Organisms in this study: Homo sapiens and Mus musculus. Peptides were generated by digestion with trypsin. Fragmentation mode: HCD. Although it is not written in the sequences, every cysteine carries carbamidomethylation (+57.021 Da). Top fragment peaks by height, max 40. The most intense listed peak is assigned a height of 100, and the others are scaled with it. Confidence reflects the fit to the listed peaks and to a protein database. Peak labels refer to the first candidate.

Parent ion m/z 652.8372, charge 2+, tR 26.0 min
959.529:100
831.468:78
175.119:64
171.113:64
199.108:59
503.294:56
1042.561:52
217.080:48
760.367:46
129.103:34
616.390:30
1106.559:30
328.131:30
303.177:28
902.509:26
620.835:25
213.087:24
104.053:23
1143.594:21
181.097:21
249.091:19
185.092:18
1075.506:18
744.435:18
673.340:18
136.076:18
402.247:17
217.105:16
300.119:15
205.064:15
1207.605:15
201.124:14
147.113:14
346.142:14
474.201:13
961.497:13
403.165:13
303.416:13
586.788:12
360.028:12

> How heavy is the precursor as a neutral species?
The expression (m/z − 1.00728) × 2 evaluates to 1303.660 Da.

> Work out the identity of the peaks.
175.119 is y1 +R, 303.177 is y2 +Q, 402.247 is y3 +V, 503.294 is y4 +T, 744.435 is y6 +QI, 831.468 is y7 +S, 902.509 is y8 +A, 959.529 is y9 +G, 1106.559 is y10 +M(ox), 1207.605 is y11 +T, 199.108 is b2 +PT, 346.142 is b3 +M(ox), 403.165 is b4 +G, 474.201 is b5 +A, 1042.561 is y10-CH4SO, 181.097 is b2-H2O, 328.131 is b3-H2O, 171.113 is a2, 620.835 is prec-CH4SO^2+, 201.124 is internal TV, 205.064 is internal M(ox)G, 249.091 is internal TM(ox), 104.053 is imm(M)

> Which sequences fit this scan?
{"PTM(ox)GASQITVQR": "99%"}

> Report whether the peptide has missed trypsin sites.
No, none.